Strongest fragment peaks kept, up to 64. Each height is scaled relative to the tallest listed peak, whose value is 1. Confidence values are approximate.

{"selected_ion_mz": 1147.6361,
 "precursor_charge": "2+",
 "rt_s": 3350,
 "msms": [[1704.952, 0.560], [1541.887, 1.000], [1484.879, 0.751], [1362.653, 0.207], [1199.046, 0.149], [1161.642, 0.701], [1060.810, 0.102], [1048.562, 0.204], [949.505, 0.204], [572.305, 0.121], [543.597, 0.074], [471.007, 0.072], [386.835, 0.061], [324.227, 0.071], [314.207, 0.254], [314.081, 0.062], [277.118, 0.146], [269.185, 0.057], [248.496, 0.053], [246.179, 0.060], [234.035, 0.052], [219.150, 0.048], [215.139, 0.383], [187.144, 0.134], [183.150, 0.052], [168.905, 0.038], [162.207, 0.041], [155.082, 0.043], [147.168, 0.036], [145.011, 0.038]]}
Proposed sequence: TLVFEYGPLILVNAEEFLVK (strong)
Formula: C111H172N22O30; Calculated mass: 2293.2610 Da; Precursor error: -1.4 ppm; Share of listed intensity explained: 80%; Bonds covered: 9 of 19; Measured neutral mass: 2293.258 Da
Assigned peaks: int GP = 155.082 | a_2 = 187.144 | b_2 = 215.139 | y_2 = 246.179 | int FE = 277.118 | b_3 = 314.207 | int PLI = 324.227 | b_5-18 = 572.305 | y_8 = 949.505 | y_9 = 1048.562 | y_10 = 1161.642 | y_13 = 1484.879 | y_14 = 1541.887 | y_15 = 1704.952

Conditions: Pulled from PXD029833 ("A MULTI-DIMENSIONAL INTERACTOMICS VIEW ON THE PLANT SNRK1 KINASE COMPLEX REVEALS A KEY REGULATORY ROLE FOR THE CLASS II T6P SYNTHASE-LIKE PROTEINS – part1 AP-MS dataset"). The sample analysed here came from Arabidopsis thaliana. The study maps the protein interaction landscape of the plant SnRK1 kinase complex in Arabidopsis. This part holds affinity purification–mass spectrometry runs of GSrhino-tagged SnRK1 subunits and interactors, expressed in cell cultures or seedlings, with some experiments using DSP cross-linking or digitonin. Digest: trypsin.